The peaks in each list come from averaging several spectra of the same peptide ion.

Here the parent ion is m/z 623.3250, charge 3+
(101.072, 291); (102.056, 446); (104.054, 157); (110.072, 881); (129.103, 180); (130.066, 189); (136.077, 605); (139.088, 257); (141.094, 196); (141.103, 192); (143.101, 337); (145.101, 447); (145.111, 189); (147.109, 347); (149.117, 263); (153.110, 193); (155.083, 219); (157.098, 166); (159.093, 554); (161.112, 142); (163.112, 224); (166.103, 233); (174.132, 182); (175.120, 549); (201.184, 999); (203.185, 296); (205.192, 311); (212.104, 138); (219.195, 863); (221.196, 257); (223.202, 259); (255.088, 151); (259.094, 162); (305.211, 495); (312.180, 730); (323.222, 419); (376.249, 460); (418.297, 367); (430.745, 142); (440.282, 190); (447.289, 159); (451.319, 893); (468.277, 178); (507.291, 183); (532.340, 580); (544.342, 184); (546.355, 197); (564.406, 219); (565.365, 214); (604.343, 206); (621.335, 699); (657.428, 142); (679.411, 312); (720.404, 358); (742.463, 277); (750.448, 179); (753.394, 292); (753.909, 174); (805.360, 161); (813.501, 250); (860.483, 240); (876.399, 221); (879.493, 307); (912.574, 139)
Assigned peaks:
mz,ion
110.072,H immonium
312.180,y2+
136.077,Y immonium
532.340,b2+
175.120,y1+
305.211,whole tag
102.056,E immonium
418.297,b1+
679.411,b3+
879.493,b5+
876.399,y7+
750.448,b4+
805.360,y6+
First choice: [+304.2054]-LNFAEIATYNDHR
ID confidence: firm, 99%
Calculated monoisotopic mass: 1866.9531 Da
Bonds covered: 9 of 12

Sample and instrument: Organism: Escherichia coli. Dissociation method: HCD.